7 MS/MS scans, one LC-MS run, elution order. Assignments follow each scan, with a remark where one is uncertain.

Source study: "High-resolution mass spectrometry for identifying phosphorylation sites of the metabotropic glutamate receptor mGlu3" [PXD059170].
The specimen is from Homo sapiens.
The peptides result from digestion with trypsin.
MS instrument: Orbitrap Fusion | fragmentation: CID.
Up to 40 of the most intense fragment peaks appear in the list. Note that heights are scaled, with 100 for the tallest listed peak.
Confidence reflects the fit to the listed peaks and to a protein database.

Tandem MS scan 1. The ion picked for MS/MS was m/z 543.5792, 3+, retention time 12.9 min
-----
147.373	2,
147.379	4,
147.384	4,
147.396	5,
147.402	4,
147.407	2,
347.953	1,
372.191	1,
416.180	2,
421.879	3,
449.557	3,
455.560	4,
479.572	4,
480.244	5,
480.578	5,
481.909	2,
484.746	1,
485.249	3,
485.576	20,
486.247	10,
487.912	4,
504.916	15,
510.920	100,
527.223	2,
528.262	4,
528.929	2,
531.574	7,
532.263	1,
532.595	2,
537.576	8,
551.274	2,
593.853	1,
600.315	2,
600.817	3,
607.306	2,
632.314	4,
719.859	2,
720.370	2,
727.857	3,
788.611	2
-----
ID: S(+79.97)PTHASPQHTQTEK
Probability: 80%
Next best: SPT(+79.97)HASPQHTQTEK (confidence 5%)
Positional isomers that this scan does not fully resolve.
Interpreted peaks, assuming the first: 372.191 (y6++), 484.746 (y8++), 510.920 (p-H3PO4+++), 528.262 (y9++), 537.576 (p-H2O+++), 632.314 (y11++)

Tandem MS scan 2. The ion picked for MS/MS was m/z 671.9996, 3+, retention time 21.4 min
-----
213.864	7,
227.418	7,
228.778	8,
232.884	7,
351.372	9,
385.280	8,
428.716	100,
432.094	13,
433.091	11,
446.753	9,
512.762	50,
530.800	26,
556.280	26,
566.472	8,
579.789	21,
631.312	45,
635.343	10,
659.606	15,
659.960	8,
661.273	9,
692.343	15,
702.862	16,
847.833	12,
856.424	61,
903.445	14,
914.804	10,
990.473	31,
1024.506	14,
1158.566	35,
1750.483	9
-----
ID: AKTQT(+79.97)PPVSPAPQPTEER
Probability: 70%
Next best: AKT(+79.97)QTPPVSPAPQPTEER (confidence 15%)
Positional isomers that this scan does not fully resolve.
Interpreted peaks, assuming the first: 428.716 (y7++), 446.753 (b9-H3PO4++), 512.762 (y9++), 530.800 (b11-H3PO4++), 556.280 (y10++), 579.789 (b11++), 631.312 (y5), 692.343 (b13++), 702.862 (y13++), 856.424 (y7), 903.445 (b8), 990.473 (b9), 1024.506 (y9), 1158.566 (b11)

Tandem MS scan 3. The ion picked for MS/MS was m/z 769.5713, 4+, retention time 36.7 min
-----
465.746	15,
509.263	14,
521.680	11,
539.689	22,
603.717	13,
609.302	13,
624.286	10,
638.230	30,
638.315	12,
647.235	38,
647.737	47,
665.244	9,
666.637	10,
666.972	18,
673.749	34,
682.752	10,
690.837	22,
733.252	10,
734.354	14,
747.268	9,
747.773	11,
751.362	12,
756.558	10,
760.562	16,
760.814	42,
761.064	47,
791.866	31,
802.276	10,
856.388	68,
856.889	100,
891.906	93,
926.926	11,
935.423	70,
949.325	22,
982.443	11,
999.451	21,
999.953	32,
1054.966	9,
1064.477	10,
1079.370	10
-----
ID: HDYDDSSEEQSAEDSYEASPGSETQRR
Probability: 90%
Modified residues: none
Interpreted peaks: 465.746 (y8++), 509.263 (y9++), 539.689 (b9++), 603.717 (b10++), 609.302 (y11++), 638.230 (b11-H2O++), 647.235 (b11++), 647.737 (b11++ M+1), 666.637 (y18+++), 666.972 (y18+++ M+1), 673.749 (b12-H2O++), 682.752 (b12++), 690.837 (y12++), 733.252 (b6), 734.354 (y13++), 791.866 (y14++), 802.276 (b7-H2O), 856.388 (y15++), 856.889 (y15++ M+1), 891.906 (y16++), 935.423 (y17++), 949.325 (b8), 999.451 (y18++), 999.953 (y18++ M+1), 1054.966 (y19-H2O++)

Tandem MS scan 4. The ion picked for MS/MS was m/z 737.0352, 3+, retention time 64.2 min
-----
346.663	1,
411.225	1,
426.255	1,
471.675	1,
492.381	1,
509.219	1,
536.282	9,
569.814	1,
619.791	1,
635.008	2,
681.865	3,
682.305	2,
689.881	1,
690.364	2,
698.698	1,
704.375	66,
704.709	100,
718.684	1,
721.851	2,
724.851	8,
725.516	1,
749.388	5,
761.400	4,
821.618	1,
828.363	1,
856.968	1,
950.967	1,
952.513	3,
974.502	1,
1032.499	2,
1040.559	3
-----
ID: AHPPVTSAPLS(+79.97)PPQPNDLYK
Probability: 90%
Modified residues: phosphorylation on S11
Interpreted peaks: 536.282 (y9++), 681.865 (b14-H3PO4++), 690.364 (b7), 704.375 (p-H3PO4+++), 704.709 (p-H3PO4+++ M+1), 721.851 (b14-H2O++), 724.851 (y12++), 749.388 (y6), 761.400 (b8), 974.502 (y8), 1040.559 (b11-H3PO4)

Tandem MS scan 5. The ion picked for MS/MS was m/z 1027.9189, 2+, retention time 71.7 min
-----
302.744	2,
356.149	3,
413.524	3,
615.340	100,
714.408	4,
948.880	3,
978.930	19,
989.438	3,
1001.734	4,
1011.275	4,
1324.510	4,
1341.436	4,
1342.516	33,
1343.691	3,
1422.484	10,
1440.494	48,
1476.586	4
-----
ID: SAYQEYDSDS(+79.97)DVPEELK
Probability: 45%
Next best: SAYQEYDS(+79.97)DSDVPEELK (confidence 40%); something unlisted (confidence 15%)
Positional isomers that this scan does not fully resolve.
Interpreted peaks, assuming the first: 356.149 (internal PEE), 615.340 (y5), 714.408 (y6), 948.880 (y15++), 978.930 (p-H3PO4++), 1341.436 (b11), 1342.516 (b12-H3PO4), 1422.484 (b12-H2O), 1440.494 (b12), 1476.586 (y12)

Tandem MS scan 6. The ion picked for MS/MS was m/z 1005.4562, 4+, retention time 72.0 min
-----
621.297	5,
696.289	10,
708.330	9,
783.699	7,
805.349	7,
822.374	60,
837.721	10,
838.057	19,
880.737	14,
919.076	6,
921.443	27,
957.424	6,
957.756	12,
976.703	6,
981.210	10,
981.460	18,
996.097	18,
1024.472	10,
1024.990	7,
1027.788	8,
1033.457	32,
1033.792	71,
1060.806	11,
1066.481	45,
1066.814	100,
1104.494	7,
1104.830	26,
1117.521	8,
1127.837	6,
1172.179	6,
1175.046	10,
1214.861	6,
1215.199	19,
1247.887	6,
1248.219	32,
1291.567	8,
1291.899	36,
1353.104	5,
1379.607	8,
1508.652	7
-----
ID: RRTS(+79.97)DPSAAVNHVSSTTSLGENYEDDDLVNSDEVMK
Probability: 30%
Next best: RRT(+79.97)SDPSAAVNHVSSTTSLGENYEDDDLVNSDEVMK (confidence 20%); RRTSDPSAAVNHVSSTTS(+79.97)LGENYEDDDLVNSDEVMK (confidence 10%); RRTSDPSAAVNHVS(+79.97)STTSLGENYEDDDLVNSDEVMK (confidence 10%); something unlisted (confidence 30%)
Positional isomers that this scan does not fully resolve.
Interpreted peaks, assuming the first: 621.297 (y5), 696.289 (b5), 708.330 (y6), 805.349 (y7-NH3), 822.374 (y7), 837.721 (b23+++), 838.057 (b23+++ M+1), 880.737 (b24+++), 919.076 (b25+++), 921.443 (y8), 957.424 (b26+++), 957.756 (b26+++ M+1), 1033.457 (b28+++), 1033.792 (b28+++ M+1), 1066.481 (b29+++), 1066.814 (b29+++ M+1), 1104.494 (b30+++), 1117.521 (b21++), 1214.861 (b33+++), 1215.199 (b33+++ M+1), 1247.887 (b34+++), 1291.567 (b35+++), 1379.607 (y12), 1508.652 (y13)

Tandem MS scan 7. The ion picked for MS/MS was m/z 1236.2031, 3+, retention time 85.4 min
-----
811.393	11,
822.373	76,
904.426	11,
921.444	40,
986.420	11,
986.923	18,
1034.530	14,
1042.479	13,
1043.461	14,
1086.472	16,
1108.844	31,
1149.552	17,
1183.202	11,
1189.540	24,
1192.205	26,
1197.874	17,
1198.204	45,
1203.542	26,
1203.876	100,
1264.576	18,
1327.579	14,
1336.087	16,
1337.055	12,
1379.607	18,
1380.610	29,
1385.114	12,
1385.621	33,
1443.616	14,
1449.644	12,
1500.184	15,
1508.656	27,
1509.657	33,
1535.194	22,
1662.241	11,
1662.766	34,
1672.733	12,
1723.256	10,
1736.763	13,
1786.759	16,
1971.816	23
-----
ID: T(+79.97)SDPSAAVNHVSSTTSLGENYEDDDLVNSDEVMK
Probability: 40%
Next best: TS(+79.97)DPSAAVNHVSSTTSLGENYEDDDLVNSDEVMK (confidence 25%); TSDPS(+79.97)AAVNHVSSTTSLGENYEDDDLVNSDEVMK (confidence 15%); something unlisted (confidence 20%)
Positional isomers that this scan does not fully resolve.
Interpreted peaks, assuming the first: 822.373 (y7), 904.426 (y8-NH3), 921.444 (y8), 986.420 (y17++), 986.923 (y17++ M+1), 1034.530 (y9), 1086.472 (y19++), 1149.552 (y10), 1203.542 (p-H3PO4+++), 1203.876 (p-H3PO4+++ M+1), 1264.576 (y11), 1337.055 (b25++), 1379.607 (y12), 1380.610 (y12 M+1), 1449.644 (y26++), 1508.656 (y13), 1509.657 (y13 M+1), 1662.241 (y31++), 1971.816 (y17)